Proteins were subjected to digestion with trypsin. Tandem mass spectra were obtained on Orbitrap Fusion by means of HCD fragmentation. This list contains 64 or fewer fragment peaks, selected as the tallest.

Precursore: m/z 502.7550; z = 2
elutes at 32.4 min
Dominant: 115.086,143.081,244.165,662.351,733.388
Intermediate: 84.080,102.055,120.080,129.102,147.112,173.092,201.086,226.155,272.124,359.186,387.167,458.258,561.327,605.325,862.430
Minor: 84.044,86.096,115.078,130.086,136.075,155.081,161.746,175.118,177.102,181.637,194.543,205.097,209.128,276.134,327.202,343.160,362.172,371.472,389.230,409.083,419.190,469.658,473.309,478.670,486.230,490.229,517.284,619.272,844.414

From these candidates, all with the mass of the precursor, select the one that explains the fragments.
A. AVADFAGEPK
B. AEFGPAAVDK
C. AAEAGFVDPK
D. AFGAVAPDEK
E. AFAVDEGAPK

The answer is C.

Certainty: 99%
Labelled peaks: 84.044 [imm. E-H2O], 84.080 [imm. K-NH3], 102.055 [imm. E], 115.086 [a2], 120.080 [imm. F], 129.102 [y1-H2O], 130.086 [y1-NH3], 143.081 [b2], 147.112 [y1], 173.092 [AE-CO internal], 177.102 [GF-CO internal], 201.086 [AE internal], 205.097 [GF internal], 226.155 [y2-H2O], 244.165 [y2], 272.124 [b3], 276.134 [AGF internal], 343.160 [b4], 359.186 [y3], 362.172 [FVD internal], 419.190 [GFVD internal], 458.258 [y4], 605.325 [y5], 662.351 [y6], 733.388 [y7], 844.414 [y8-H2O], 862.430 [y8]